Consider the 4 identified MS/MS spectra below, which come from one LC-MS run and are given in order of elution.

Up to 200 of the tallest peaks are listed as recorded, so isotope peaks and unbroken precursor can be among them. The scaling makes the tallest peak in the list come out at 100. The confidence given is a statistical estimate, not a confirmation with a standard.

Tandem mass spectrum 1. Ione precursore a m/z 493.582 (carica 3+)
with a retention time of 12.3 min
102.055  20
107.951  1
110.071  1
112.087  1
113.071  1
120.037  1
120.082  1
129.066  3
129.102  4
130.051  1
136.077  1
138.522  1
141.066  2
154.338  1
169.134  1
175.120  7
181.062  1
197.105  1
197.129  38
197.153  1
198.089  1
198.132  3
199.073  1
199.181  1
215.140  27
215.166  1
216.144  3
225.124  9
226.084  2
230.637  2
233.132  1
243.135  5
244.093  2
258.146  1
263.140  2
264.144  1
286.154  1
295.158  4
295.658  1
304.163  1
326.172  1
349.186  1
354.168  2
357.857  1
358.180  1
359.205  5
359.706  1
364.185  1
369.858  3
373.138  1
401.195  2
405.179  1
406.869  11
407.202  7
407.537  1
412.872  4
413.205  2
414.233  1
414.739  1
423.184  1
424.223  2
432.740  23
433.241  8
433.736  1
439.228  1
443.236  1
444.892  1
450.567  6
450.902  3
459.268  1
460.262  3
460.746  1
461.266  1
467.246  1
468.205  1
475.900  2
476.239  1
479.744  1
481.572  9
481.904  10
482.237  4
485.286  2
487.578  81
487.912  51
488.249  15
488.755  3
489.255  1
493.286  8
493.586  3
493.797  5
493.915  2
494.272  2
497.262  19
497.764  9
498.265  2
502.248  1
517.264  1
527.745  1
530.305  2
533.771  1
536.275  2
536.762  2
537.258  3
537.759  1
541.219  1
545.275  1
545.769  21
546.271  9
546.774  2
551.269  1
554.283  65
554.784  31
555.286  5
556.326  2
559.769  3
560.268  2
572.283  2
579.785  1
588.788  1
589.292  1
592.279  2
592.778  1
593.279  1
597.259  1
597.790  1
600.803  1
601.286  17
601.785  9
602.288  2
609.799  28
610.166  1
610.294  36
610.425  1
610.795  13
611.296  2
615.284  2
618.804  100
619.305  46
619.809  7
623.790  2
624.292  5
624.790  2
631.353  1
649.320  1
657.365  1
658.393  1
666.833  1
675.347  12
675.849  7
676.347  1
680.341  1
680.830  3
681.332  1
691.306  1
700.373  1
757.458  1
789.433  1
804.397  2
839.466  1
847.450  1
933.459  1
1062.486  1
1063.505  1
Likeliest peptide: ELENEFKERER
ID confidence: firm, 99%
Other contenders: -
Taxon: Nitratidesulfovibrio vulgaris
Observed mass: 1477.724 Da
Order not shown by the fragments: none
Peaks accounted for:
- 102.055: a(1)
- 112.087: imm. R-17
- 120.082: imm. F
- 175.120: y(1)
- 215.140: a(2)
- 216.144: a(2) M+1
- 225.124: b(2)-18
- 226.084: internal EN-18
- 230.637: y(3)^2+
- 243.135: b(2)
- 244.093: internal EN
- 258.146: internal KE
- 286.154: y(2)-18
- 295.158: y(4)^2+
- 295.658: y(4)^2+ M+1
- 304.163: y(2)
- 354.168: b(3)-18
- 359.205: y(5)^2+
- 359.706: y(5)^2+ M+1
- 369.858: y(8)^3+
- 373.138: internal ENE
- 412.872: y(9)^3+
- 413.205: y(9)^3+ M+1
- 424.223: y(6)-17^2+
- 432.740: y(6)^2+
- 433.241: y(6)^2+ M+1
- 443.236: y(3)-17
- 450.567: y(10)^3+
- 450.902: y(10)^3+ M+1
- 460.262: y(3)
- 461.266: y(3) M+1
- 487.578: prec-18^3+
- 487.912: prec-18^3+ M+1
- 488.249: prec-18^3+ M+2
- 497.262: y(7)^2+
- 497.764: y(7)^2+ M+1
- 498.265: y(7)^2+ M+2
- 545.275: y(8)-18^2+
- 545.769: y(8)-17^2+
- 546.271: y(8)-17^2+ M+1
- 546.774: y(8)-17^2+ M+2
- 554.283: y(8)^2+
- 554.784: y(8)^2+ M+1
- 555.286: y(8)^2+ M+2
- 572.283: y(4)-17
- 597.259: b(5)-18
- 609.799: y(9)-18^2+
- 610.294: y(9)-17^2+
- 610.795: y(9)-17^2+ M+1
- 611.296: y(9)-17^2+ M+2
- 618.804: y(9)^2+
- 619.305: y(9)^2+ M+1
- 619.809: y(9)^2+ M+2
- 666.833: y(10)-17^2+
- 675.347: y(10)^2+
- 675.849: y(10)^2+ M+1
- 676.347: y(10)^2+ M+2
- 700.373: y(5)-17
- 847.450: y(6)-17

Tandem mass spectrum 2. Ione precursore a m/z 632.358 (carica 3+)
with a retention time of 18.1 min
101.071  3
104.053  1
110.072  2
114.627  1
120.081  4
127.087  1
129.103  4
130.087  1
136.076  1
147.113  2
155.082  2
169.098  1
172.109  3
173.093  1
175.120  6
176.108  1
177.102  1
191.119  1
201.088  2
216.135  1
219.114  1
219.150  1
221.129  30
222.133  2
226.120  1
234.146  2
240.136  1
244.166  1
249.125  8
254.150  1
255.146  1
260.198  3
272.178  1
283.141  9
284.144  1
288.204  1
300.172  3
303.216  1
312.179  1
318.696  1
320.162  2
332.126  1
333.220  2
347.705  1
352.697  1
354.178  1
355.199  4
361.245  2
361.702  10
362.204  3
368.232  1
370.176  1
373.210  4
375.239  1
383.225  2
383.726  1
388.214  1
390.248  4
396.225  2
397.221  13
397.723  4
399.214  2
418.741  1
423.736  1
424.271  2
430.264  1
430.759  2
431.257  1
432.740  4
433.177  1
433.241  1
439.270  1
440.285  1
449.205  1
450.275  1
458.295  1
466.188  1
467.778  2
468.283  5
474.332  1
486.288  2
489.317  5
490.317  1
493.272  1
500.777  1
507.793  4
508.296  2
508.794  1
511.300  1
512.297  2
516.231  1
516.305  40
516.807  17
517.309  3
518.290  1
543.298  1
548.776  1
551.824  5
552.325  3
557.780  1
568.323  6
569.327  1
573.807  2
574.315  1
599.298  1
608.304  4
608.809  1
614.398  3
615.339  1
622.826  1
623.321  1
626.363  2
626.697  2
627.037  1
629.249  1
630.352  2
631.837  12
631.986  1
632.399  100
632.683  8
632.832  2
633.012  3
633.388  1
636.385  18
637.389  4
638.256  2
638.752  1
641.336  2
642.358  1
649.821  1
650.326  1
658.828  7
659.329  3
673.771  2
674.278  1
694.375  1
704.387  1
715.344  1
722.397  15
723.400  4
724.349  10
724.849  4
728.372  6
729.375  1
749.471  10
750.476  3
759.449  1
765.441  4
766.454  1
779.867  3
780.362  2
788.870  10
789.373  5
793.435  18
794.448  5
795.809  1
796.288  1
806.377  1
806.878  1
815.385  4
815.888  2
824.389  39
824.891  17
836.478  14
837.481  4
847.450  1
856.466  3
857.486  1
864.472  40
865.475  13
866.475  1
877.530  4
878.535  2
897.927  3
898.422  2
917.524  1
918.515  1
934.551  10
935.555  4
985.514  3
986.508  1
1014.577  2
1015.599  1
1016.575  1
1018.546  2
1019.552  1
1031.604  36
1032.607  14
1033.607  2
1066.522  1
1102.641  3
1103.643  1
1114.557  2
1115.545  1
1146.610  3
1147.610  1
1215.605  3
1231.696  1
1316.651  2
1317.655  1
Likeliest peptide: RPAVSGPGAAPGQIFVSKR
ID confidence: good, 90%
Other contenders: -
Taxon: Nitratidesulfovibrio vulgaris
Observed mass: 1894.052 Da
Order not shown by the fragments: R1-V4, P7-G8
Peaks accounted for:
- 101.071: imm. Q
- 120.081: imm. F
- 127.087: internal GP-28
- 155.082: internal GP
- 169.098: internal PA
- 175.120: y(1)
- 216.135: internal SK
- 226.120: internal PGA
- 240.136: internal AAP
- 283.141: internal PGQ
- 284.144: internal PGQ M+1
- 303.216: y(2)
- 318.696: y(5)^2+
- 352.697: b(8)-18^2+
- 354.178: internal APGQ
- 355.199: internal PAVS
- 361.702: b(8)^2+
- 362.204: b(8)^2+ M+1
- 375.239: y(6)^2+
- 388.214: b(9)-18^2+
- 390.248: y(3)
- 396.225: internal PGQI
- 397.221: b(9)^2+
- 397.723: b(9)^2+ M+1
- 423.736: b(10)-18^2+
- 424.271: b(4)
- 430.264: y(7)-18^2+
- 430.759: y(7)-17^2+
- 431.257: y(7)-17^2+ M+1
- 432.740: b(10)^2+
- 433.241: b(10)^2+ M+1
- 439.270: y(7)^2+
- 467.778: y(8)^2+
- 489.317: y(4)
- 490.317: y(4) M+1
- 500.777: b(12)-18^2+
- 507.793: y(9)-17^2+
- 508.296: y(9)-17^2+ M+1
- 508.794: y(9)-17^2+ M+2
- 511.300: b(5)
- 516.305: y(9)^2+
- 516.807: y(9)^2+ M+1
- 517.309: y(9)^2+ M+2
- 543.298: internal PGQIF
- 551.824: y(10)^2+
- 552.325: y(10)^2+ M+1
- 568.323: b(6)
- 569.327: b(6) M+1
- 573.807: b(13)^2+
- 626.363: prec-18^3+
- 626.697: prec-18^3+ M+1
- 627.037: prec-18^3+ M+2
- 630.352: b(14)^2+
- 636.385: y(5)
- 637.389: y(5) M+1
- 704.387: b(8)-18
- 722.397: b(8)
- 723.400: b(8) M+1
- 749.471: y(6)
- 750.476: y(6) M+1
- 765.441: a(9)
- 793.435: b(9)
- 836.478: a(10)
- 837.481: a(10) M+1
- 847.450: b(10)-17
- 864.472: b(10)
- 865.475: b(10) M+1
- 866.475: b(10) M+2
- 877.530: y(7)
- 878.535: y(7) M+1
- 917.524: y(8)-17
- 934.551: y(8)
- 935.555: y(8) M+1
- 1014.577: y(9)-17
- 1018.546: b(12)
- 1019.552: b(12) M+1
- 1031.604: y(9)
- 1032.607: y(9) M+1
- 1033.607: y(9) M+2
- 1102.641: y(10)
- 1103.643: y(10) M+1
- 1146.610: b(13)
- 1147.610: b(13) M+1
Probably mixed in: TFAEMTTEEKSEISHR, 3+, precursor 632.64. Ions: b(2) 249.125, y(2) 312.179, b(3) 320.162, y(3) 399.214, b(4) 449.205, y(4) 512.297, y(5) 641.336, y(6) 728.372, y(7) 856.466, y(8) 985.514, y(9) 1114.557, y(10) 1215.605, y(11) 1316.651

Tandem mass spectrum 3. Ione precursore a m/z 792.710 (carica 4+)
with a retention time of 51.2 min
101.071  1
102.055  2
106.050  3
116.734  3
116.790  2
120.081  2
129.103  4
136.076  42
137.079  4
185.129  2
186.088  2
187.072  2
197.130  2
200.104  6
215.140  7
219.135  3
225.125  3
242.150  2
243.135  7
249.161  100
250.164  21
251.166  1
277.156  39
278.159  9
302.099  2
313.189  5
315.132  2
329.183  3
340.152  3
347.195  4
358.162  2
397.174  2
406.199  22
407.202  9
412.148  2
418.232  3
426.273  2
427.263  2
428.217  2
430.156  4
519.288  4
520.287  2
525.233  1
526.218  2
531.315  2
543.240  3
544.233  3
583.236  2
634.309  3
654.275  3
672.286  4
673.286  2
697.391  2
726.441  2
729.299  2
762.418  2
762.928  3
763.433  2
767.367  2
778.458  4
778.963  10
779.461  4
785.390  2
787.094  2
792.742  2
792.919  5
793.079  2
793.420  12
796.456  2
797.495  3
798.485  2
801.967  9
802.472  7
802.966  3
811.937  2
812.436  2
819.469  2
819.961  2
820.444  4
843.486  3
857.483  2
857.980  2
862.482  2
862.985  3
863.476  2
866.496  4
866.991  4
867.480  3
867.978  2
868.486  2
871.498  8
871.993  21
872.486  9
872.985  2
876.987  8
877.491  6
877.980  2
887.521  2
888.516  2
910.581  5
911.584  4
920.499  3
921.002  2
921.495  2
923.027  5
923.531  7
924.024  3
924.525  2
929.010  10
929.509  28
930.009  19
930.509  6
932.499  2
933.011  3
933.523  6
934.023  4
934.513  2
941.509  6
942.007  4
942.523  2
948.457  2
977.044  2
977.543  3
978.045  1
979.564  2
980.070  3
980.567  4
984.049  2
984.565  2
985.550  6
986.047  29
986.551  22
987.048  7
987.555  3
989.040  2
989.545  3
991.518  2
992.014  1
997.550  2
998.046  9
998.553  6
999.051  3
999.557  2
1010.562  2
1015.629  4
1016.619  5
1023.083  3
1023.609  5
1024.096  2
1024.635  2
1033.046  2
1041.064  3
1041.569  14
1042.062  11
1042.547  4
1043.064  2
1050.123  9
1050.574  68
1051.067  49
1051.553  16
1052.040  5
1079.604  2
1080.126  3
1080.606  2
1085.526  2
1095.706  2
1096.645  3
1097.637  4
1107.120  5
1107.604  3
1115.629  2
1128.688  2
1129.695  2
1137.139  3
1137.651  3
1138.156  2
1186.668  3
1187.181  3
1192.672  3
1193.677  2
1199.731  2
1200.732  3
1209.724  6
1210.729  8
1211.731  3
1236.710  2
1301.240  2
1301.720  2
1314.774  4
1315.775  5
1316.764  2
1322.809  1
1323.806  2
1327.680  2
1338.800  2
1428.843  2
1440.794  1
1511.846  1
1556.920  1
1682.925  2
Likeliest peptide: VGIGQLEVVDLSILEPVKAGLYEEITRVK
ID confidence: good, 90%
Other contenders: -
Taxon: Nitratidesulfovibrio vulgaris
Observed mass: 3166.811 Da
Order not shown by the fragments: V1-L6, P16-L21, Y22-E23, E24-K29
Peaks accounted for:
- 101.071: imm. Q
- 102.055: imm. E
- 129.103: a(2)
- 136.076: imm. Y
- 137.079: imm. Y M+1
- 242.150: internal AGL
- 249.161: y(6)^3+
- 519.288: y(8)^2+
- 697.391: b(7)
- 778.458: b(8)-18
- 796.456: b(8)
- 801.967: y(14)^2+
- 802.472: y(14)^2+ M+1
- 857.483: y(7)-17
- 866.496: y(15)^2+
- 866.991: y(15)^2+ M+1
- 867.480: y(23)^3+
- 923.027: y(16)^2+
- 923.531: y(16)^2+ M+1
- 979.564: y(17)^2+
- 980.070: y(17)^2+ M+1
- 980.567: y(17)^2+ M+2
- 1010.562: b(10)
- 1023.083: y(18)^2+
- 1137.139: y(20)^2+
- 1186.668: y(21)^2+
- 1192.672: b(12)-18
- 1193.677: b(12)-18 M+1
- 1440.794: y(26)-18^2+
Probably mixed in: YIELDGEGAIDAIKDKLLAQLS, 3+, precursor 792.43. Ions: y(1) 106.050, y(2) 219.135, b(2) 277.156, y(3) 347.195, b(3) 406.199, y(4) 418.232, y(5) 531.315, b(5) 634.309, y(8) 887.521, y(11) 1199.731

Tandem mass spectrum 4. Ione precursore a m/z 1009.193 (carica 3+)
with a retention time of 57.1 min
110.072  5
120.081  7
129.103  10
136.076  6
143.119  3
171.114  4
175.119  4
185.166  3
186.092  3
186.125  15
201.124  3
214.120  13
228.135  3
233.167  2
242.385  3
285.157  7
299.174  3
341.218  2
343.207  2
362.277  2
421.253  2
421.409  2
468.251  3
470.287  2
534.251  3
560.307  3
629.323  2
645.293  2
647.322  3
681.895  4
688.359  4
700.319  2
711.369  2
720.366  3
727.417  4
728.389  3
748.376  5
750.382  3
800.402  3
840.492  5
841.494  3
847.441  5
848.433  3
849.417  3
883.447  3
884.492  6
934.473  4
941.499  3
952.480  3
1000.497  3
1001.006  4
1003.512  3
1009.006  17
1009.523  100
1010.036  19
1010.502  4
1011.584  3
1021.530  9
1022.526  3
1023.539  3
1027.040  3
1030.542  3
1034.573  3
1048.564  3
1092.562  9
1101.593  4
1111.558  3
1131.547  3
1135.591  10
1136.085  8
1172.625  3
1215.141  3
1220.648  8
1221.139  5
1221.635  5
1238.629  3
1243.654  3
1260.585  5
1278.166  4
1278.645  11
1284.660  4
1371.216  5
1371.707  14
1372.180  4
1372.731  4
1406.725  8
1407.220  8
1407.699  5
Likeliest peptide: NVAWDGIFAGLAAGKYDAIASSVTITEER
ID confidence: good, 90%
Other contenders: -
Taxon: Nitratidesulfovibrio vulgaris
Observed mass: 3024.557 Da
Order not shown by the fragments: N1-V2, G6-I7, F8-L11, A12-I19, T24-I25, T26-E28
Peaks accounted for:
- 120.081: imm. F
- 136.076: imm. Y
- 175.119: y(1)
- 186.125: a(2)
- 214.120: b(2)
- 285.157: b(3)
- 534.251: y(4)
- 629.323: y(5)-18
- 748.376: y(6)
- 847.441: y(7)
- 934.473: y(8)
- 941.499: y(18)^2+
- 1003.512: prec-17^3+
- 1021.530: y(9)
- 1022.526: y(9) M+1
- 1092.562: y(10)
- 1135.591: y(22)^2+
- 1136.085: y(22)^2+ M+1
- 1220.648: y(24)^2+
- 1278.166: y(25)^2+
- 1371.216: y(26)^2+
- 1371.707: y(26)^2+ M+1
- 1406.725: y(27)^2+
- 1407.220: y(27)^2+ M+1

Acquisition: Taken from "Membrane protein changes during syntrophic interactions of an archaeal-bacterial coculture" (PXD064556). Organisms in this study: Nitratidesulfovibrio vulgaris str. Hildenborough and Methanococcus maripaludis S2. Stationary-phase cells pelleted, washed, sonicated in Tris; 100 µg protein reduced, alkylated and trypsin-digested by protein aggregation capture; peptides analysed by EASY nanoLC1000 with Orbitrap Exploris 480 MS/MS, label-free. Conditions of this sample: material: whole cells; medium: CCMA medium, anaerobic, 37 °C; time: stationary phase. Digestion: trypsin. Instrument and fragmentation method: Orbitrap Exploris 480, HCD.